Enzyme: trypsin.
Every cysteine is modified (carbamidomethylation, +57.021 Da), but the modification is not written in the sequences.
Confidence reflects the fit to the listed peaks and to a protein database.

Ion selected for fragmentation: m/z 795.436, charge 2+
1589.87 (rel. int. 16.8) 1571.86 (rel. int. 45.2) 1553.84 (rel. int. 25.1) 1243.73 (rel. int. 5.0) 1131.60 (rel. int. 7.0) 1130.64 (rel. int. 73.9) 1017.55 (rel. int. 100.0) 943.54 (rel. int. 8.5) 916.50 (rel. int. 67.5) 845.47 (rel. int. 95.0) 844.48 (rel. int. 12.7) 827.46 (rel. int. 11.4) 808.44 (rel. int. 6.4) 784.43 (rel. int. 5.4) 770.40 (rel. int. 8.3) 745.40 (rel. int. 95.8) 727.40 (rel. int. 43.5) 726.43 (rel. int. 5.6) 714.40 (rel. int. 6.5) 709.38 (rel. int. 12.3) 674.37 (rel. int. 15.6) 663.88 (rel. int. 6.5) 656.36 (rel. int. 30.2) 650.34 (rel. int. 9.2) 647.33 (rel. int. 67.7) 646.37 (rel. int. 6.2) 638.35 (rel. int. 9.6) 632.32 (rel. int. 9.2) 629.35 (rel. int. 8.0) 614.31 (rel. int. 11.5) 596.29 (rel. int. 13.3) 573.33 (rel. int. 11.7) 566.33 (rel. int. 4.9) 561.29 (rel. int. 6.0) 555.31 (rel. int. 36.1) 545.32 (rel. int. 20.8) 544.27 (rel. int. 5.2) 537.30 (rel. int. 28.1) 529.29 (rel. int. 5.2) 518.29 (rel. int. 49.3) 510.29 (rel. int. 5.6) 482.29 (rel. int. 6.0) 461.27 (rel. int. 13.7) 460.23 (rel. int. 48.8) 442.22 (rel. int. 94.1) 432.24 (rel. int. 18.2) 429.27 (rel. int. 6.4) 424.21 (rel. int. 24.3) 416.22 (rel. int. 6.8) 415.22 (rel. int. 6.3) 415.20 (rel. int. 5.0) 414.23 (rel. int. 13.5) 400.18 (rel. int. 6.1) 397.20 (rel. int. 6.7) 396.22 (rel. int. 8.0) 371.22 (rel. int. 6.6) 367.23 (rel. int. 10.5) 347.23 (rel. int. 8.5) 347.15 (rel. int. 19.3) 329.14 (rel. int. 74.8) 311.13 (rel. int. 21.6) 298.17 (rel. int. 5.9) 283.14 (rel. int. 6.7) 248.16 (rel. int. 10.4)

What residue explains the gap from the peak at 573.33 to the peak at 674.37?
Spacing 101.04 -> threonine (T), residue mass 101.05.

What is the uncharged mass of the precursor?
1588.857 Da; that is (m/z − 1.00728) times 2.

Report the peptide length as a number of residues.
16 residues.

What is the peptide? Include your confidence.
GSTTILTAVVEGNVTK - high, 99%

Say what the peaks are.
248.16 is y2, 329.14 is b4-H2O, 347.15 is b4, 347.23 is y3, 414.23 is y8-H2O++, 429.27 is int TTIL, 432.24 is a5, 442.22 is b5-H2O, 460.23 is b5, 461.27 is y4, 518.29 is y5, 545.32 is a6, 555.31 is b6-H2O, 573.33 is b6, 646.37 is a7, 647.33 is y6, 656.36 is b7-H2O, 663.88 is y13-H2O++, 674.37 is b7, 714.40 is y14-H2O++, 727.40 is b8-H2O, 745.40 is b8, 827.46 is y8-H2O, 844.48 is b9, 845.47 is y8, 916.50 is y9, 943.54 is b10, 1017.55 is y10, 1130.64 is y11, 1243.73 is y12, 1589.87 is precursor